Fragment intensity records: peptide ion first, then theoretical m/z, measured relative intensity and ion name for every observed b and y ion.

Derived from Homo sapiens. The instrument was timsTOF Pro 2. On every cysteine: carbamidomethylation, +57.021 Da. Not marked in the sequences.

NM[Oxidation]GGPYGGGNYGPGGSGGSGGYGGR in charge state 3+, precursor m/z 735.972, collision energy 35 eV
262.09 = 24.5 (b2) | 289.16 = 32.2 (y3) | 376.13 = 31.3 (b4) | 427.69 = 49.0 (y10^2) | 452.23 = 30.0 (y4) |
473.18 = 48.1 (b5) | 509.25 = 19.6 (y5) | 533.24 = 100.0 (y13^2) | 561.75 = 47.9 (y14^2) | 566.27 = 48.8 (y6) |
636.24 = 22.5 (b6) | 643.28 = 45.7 (y15^2) | 653.30 = 30.5 (y7) | 693.27 = 27.4 (b7) | 710.32 = 25.8 (y8) |
757.32 = 9.5 (y18^2) | 767.34 = 31.8 (y9) | 785.84 = 23.0 (y19^2) | 807.31 = 21.9 (b9) | 854.38 = 22.5 (y10) |
911.40 = 31.6 (y11) | 921.35 = 43.5 (b10) | 968.42 = 36.0 (y12) | 1065.47 = 20.3 (y13) | 1084.42 = 79.2 (b11) |
1122.49 = 27.4 (y14) | 1141.44 = 19.6 (b12) | 1439.56 = 19.6 (b16)

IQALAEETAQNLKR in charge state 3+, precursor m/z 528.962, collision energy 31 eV
303.21 = 26.1 (y2) | 313.19 = 48.6 (b3) | 365.22 = 71.1 (y6^2) | 415.75 = 74.8 (y7^2) | 416.30 = 53.7 (y3) |
530.34 = 35.3 (y4) | 544.79 = 50.0 (y9^2) | 580.31 = 44.9 (y10^2) | 626.35 = 70.7 (b6) | 636.85 = 100.0 (y11^2) |
658.40 = 36.7 (y5) | 672.37 = 78.0 (y12^2) | 729.44 = 72.5 (y6) | 736.40 = 61.0 (y13^2) | 830.48 = 72.9 (y7) |
959.53 = 53.2 (y8) | 1088.57 = 20.6 (y9) | 1159.61 = 41.3 (y10)

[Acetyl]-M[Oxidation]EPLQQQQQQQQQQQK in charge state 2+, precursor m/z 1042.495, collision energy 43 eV
403.23 = 100.0 (y3) | 416.15 = 63.4 (b3) | 529.23 = 46.9 (b4) | 531.29 = 92.4 (y4) | 657.29 = 46.2 (b5) |
659.35 = 75.2 (y5) | 785.35 = 54.5 (b6) | 787.41 = 55.9 (y6) | 915.46 = 94.5 (y7) | 1041.47 = 90.3 (b8) |
1043.52 = 83.4 (y8) | 1681.76 = 77.9 (b13)

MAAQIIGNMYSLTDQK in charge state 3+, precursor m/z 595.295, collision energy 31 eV
274.12 = 20.5 (b3) | 275.17 = 23.8 (y2) | 390.20 = 44.6 (y3) | 402.18 = 26.5 (b4) | 491.25 = 40.7 (y4) |
493.24 = 43.1 (y8^2) | 515.26 = 40.4 (b5) | 604.33 = 15.1 (y5) | 628.35 = 37.6 (b6) | 685.37 = 17.2 (b7) |
691.36 = 100.0 (y6) | 799.41 = 23.8 (b8) | 854.43 = 31.6 (y7) | 930.45 = 39.2 (b9) | 1156.53 = 31.0 (y10)

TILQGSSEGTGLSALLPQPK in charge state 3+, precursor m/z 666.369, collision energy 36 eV
215.14 = 43.1 (b2) | 244.17 = 39.9 (y2) | 328.22 = 42.8 (b3) | 469.28 = 100.0 (y4) | 513.30 = 37.4 (b5) |
582.36 = 40.9 (y5) | 687.37 = 9.9 (b7) | 695.45 = 54.9 (y6) | 766.48 = 50.5 (y7) | 816.41 = 29.4 (b8) |
853.51 = 21.4 (y8) | 873.43 = 33.9 (b9) | 1031.50 = 24.3 (b11) | 1181.69 = 29.4 (y12) | 1541.82 = 20.1 (y16)

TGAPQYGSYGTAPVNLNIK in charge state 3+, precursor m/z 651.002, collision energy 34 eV
327.17 = 36.5 (b4) | 374.24 = 31.1 (y3) | 399.25 = 55.9 (y7^2) | 434.77 = 33.5 (y8^2) | 455.22 = 38.0 (b5) |
487.32 = 31.8 (y4) | 595.33 = 37.3 (y11^2) | 601.37 = 100.0 (y5) | 618.29 = 22.2 (b6) | 675.31 = 18.8 (b7) |
700.44 = 22.6 (y6) | 762.34 = 49.7 (b8) | 797.49 = 93.2 (y7) | 861.45 = 22.0 (y16^2) | 868.53 = 31.3 (y8) |
925.41 = 15.1 (b9) | 969.57 = 21.5 (y9) | 982.43 = 14.3 (b10) | 1026.59 = 13.0 (y10) | 1083.47 = 10.2 (b11) |
1154.51 = 21.8 (b12) | 1333.71 = 10.7 (y13)

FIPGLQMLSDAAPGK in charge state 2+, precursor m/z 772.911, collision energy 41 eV
301.19 = 100.0 (y3) | 372.22 = 62.6 (y4) | 645.32 = 68.7 (y7) | 758.40 = 42.2 (y8) | 787.42 = 72.3 (b7) |
889.44 = 77.1 (y9) | 1017.50 = 83.7 (y10) | 1284.66 = 69.9 (y13)

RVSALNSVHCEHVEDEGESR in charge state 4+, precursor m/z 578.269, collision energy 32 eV
262.15 = 20.1 (y2) | 321.19 = 25.0 (b6^2) | 343.21 = 22.1 (b3) | 364.71 = 37.3 (b7^2) | 391.19 = 36.9 (y3) |
414.24 = 33.7 (b8^2) | 414.25 = 2.5 (b4) | 448.22 = 45.3 (y4) | 460.70 = 36.4 (y8^2) | 482.77 = 13.6 (b9^2) |
527.33 = 67.4 (b5) | 562.79 = 45.6 (b10^2) | 577.26 = 54.7 (y5) | 593.75 = 24.5 (y10^2) | 627.31 = 49.3 (b11^2) |
641.37 = 100.0 (b6) | 673.77 = 11.1 (y11^2) | 692.28 = 56.1 (y6) | 695.84 = 55.7 (b12^2) | 728.40 = 34.9 (b7) |
742.30 = 45.6 (y12^2) | 791.83 = 18.8 (y13^2) | 809.89 = 22.7 (b14^2) | 821.33 = 91.5 (y7) | 827.47 = 20.5 (b8) |
835.35 = 22.1 (y14^2) | 892.37 = 38.3 (y15^2) | 920.40 = 9.1 (y8) | 964.53 = 23.8 (b9) | 1253.61 = 18.5 (b11) |
1346.53 = 16.8 (y11)

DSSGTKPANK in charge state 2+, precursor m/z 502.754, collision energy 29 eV
203.07 = 100.0 (b2) | 261.16 = 64.5 (y2) | 429.25 = 92.2 (y4) | 448.17 = 97.2 (b5) | 557.34 = 43.9 (y5) |
658.39 = 23.3 (y6) | 715.41 = 56.1 (y7) | 802.44 = 47.2 (y8)